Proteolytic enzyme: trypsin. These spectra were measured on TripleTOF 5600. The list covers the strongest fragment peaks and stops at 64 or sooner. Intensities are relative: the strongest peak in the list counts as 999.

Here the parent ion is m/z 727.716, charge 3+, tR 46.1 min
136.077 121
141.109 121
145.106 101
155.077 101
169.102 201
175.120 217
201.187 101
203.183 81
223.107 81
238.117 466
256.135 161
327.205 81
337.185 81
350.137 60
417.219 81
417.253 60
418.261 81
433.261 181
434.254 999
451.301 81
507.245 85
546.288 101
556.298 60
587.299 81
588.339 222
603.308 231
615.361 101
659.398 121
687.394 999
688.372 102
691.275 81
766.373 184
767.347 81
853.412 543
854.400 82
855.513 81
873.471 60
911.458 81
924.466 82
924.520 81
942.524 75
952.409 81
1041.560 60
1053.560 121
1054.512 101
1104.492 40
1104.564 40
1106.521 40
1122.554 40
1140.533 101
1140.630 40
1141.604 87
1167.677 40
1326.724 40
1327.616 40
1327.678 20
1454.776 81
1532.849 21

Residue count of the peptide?
Peptide length = 18 residues.

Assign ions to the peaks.
y_1 +R	175.120
y_3 +LE	417.253
y_4 +E	546.288
y_5 +G	603.308
y_6 +Y	766.373
y_7 +S	853.412
y_10 +STV	1140.533
b_1 +[iTRAQ8plex]-E	434.254
b_3 +PG	588.339
b_4 +V	687.394
b_7 +PAS	942.524
y_10-H2O	1122.554
b_7-H2O	924.520
internal YGE	350.137
immonium Y	136.077

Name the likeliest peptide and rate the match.
- [iTRAQ8plex]-EPGVPASVSTVSYGELER (0.99)

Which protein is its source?
Isoform 2 of Myosin-14 (MYH14, Q7Z406-2), residues 227 to 244.

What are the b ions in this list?
b1, b3, b4 and b7.

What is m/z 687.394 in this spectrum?
The peak at m/z 687.394 is b_4: the first 4 residues (EPGV), charge 1+.

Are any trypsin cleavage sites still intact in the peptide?
Count: 0.